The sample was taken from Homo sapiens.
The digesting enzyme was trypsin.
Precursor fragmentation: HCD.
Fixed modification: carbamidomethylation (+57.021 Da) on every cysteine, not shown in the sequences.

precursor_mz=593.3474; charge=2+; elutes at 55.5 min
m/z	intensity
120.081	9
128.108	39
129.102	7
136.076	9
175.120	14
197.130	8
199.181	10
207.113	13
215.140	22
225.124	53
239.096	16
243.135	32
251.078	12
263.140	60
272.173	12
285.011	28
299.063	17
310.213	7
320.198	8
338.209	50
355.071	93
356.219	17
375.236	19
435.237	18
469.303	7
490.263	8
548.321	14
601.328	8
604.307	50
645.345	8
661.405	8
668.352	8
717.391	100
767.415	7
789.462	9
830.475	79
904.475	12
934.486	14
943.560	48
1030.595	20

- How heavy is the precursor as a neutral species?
  M = (m/z − 1.00728) × 2 = 1184.680 Da.

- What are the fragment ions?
  128.11 a1
175.12 y1
215.14 a2
225.12 b2-H2O
243.14 b2
338.21 b3-H2O
356.22 b3
375.24 y3
469.30 b4
490.26 y4
604.31 y5
717.39 y6
830.48 y7
943.56 y8
1030.60 y9

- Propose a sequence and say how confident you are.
  #1 [+42.0106]-LSLLLNDISR | 99%

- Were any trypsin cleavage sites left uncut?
  No.

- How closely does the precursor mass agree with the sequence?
  The m/z should be 593.3455 in theory, so the error is +3.2 ppm.

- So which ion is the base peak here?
  The annotation at m/z 717.391 is y6, which stands for the last 6 residues (LNDISR), charge 1+.